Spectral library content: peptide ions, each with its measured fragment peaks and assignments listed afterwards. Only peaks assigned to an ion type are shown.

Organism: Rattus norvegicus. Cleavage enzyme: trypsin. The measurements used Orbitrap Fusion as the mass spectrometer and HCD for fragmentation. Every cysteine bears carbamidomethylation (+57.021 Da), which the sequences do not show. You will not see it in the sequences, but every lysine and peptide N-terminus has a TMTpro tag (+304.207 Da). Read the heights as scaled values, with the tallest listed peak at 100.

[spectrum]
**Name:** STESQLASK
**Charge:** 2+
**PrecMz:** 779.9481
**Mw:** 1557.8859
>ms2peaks
(837.427, 100) "b5"
(538.352, 94) "y2"
(609.389, 92) "y3"
(950.511, 71) "b6"
(451.320, 68) "y1"
(305.214, 63) "whole tag"
(392.246, 60) "b1"
(622.336, 57) "b3"
(1021.548, 49) "b7"
(722.473, 45) "y4"
(709.368, 40) "b4"
(937.563, 28) "y6"
(493.294, 26) "b2"
(819.416, 23) "b5-H2O"
(809.432, 21) "a5"
(1108.580, 19) "b8"
(594.342, 17) "a3"
(922.516, 16) "a6"
(850.532, 13) "y5"
(364.251, 12) "a1"
(1167.654, 12) "y8"
(770.944, 11) "precursor-H2O(2+)"
(681.373, 10) "a4"
(1066.606, 8) "y7"
(465.299, 8) "a2"
(833.504, 6) "y5-NH3"
(475.283, 6) "b2-H2O"
(216.098, 6) "internal SQ"
(691.358, 6) "b4-H2O"
(1090.568, 5) "b8-H2O"
(231.097, 4) "internal TE"
(591.378, 4) "y3-H2O"
(520.341, 4) "y2-H2O"
(932.499, 4) "b6-H2O"
(1080.583, 4) "a8"
(993.552, 4) "a7"
(1003.536, 3) "b7-H2O"
Estimated confidence: 0.99

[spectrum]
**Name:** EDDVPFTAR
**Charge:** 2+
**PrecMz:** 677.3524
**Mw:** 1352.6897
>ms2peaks
(690.392, 100) "y6"
(664.310, 53) "b3"
(175.119, 49) "y1"
(246.156, 46) "y2"
(805.419, 33) "y7"
(763.378, 31) "b4"
(591.325, 28) "y5"
(574.298, 17) "y5-NH3"
(305.214, 10) "whole tag"
(346.176, 10) "internal PFT"
(158.092, 10) "y1-NH3"
(328.165, 10) "internal PFT-H2O"
(920.445, 10) "y8"
(245.128, 9) "internal PF"
(549.283, 9) "b2"
(330.177, 8) "y3-NH3"
(229.129, 8) "y2-NH3"
(217.133, 8) "internal PF-CO"
(434.257, 7) "b1"
(673.366, 6) "y6-NH3"
(417.213, 5) "internal PFTA"
(347.203, 5) "y3"
(173.092, 3) "internal TA"
(672.383, 3) "y6-H2O"
(668.346, 3) "precursor-H2O(2+)"
(249.123, 3) "internal FT"
Estimated confidence: 0.99

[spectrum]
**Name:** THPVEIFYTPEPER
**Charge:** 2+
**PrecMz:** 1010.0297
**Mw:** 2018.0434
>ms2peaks
(1476.735, 100) "y12"
(406.262, 81) "b1"
(543.321, 62) "b2"
(401.214, 59) "y3"
(305.214, 47) "whole tag"
(515.326, 41) "a2"
(175.119, 39) "y1"
(384.188, 29) "y3-NH3"
(627.310, 28) "y5"
(868.484, 25) "b5"
(1151.572, 24) "y9"
(326.171, 21) "internal PVE"
(525.310, 19) "b2-H2O"
(1038.488, 18) "y8"
(378.267, 16) "a1"
(798.397, 16) "y13-H2O(2+)"
(227.103, 16) "internal PE"
(981.568, 13) "b6"
(235.119, 12) "internal HP"
(1001.023, 11) "precursor-H2O(2+)"
(1280.616, 10) "y10"
(1614.796, 10) "y13 M+1"
(1379.679, 10) "y11"
(610.283, 9) "y5-NH3"
(1613.793, 9) "y13"
(891.421, 9) "y7"
(728.358, 8) "y6"
(564.821, 7) "b7(2+)"
Estimated confidence: 0.99

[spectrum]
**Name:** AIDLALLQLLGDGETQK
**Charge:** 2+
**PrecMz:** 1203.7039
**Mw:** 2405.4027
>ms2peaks
(604.363, 100) "b3"
(788.484, 88) "b5"
(451.320, 83) "y1"
(376.252, 77) "b1"
(901.567, 69) "b6"
(717.447, 61) "b4"
(866.489, 47) "y5"
(489.336, 36) "b2"
(1039.540, 36) "y7 M+1"
(305.214, 36) "whole tag"
(1014.648, 35) "b7"
(1038.537, 31) "y7"
(680.425, 30) "y3"
(1143.711, 30) "b8 M+1"
(1142.709, 24) "b8"
(1151.623, 23) "y8"
(579.378, 22) "y2"
(1255.791, 16) "b9"
(348.257, 15) "a1"
(413.240, 14) "internal IDLA"
(461.341, 11) "a2"
Estimated confidence: 0.99

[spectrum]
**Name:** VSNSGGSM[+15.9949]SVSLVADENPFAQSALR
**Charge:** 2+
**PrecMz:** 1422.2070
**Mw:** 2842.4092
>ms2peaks
(404.283, 100) "b1"
(376.288, 63) "a1"
(1132.572, 63) "y10"
(889.488, 45) "y8"
(305.214, 38) "whole tag"
(605.357, 34) "b3"
(491.315, 33) "b2"
(175.119, 31) "y1"
(1003.530, 27) "y9"
(1318.636, 26) "y12"
(692.389, 23) "b4"
(893.463, 21) "b7"
(446.272, 21) "y4"
(645.367, 19) "y6"
(574.330, 17) "y5"
(749.411, 16) "b5"
(664.394, 13) "a4"
(806.433, 12) "b6"
(1248.604, 12) "y11 M+1"
(1418.708, 11) "y13 M+1"
(359.240, 10) "y3"
(1417.706, 10) "y13"
(1063.531, 10) "b9-CH4SO"
(865.470, 10) "a7"
(577.363, 9) "a3"
(1247.599, 9) "y11"
(1162.599, 9) "b10-CH4SO"
(463.320, 8) "a2"
(1617.820, 8) "y15"
(444.224, 8) "internal PFAQ"
(976.502, 8) "b8-CH4SO"
(986.503, 7) "y9-NH3"
(872.461, 7) "y8-NH3"
(288.203, 7) "y2"
(271.177, 6) "y2-NH3"
(1362.713, 6) "b12-CH4SO"
(245.128, 6) "internal PF"
(792.435, 6) "y7"
(1114.564, 5) "y10-H2O"
(158.092, 5) "y1-NH3"
(1249.626, 5) "b11-CH4SO"
(217.133, 5) "internal PF-CO"
(1390.206, 5) "precursor-CH4SO(2+)"
(587.346, 4) "b3-H2O"
(316.166, 4) "internal PFA"
Estimated confidence: 0.99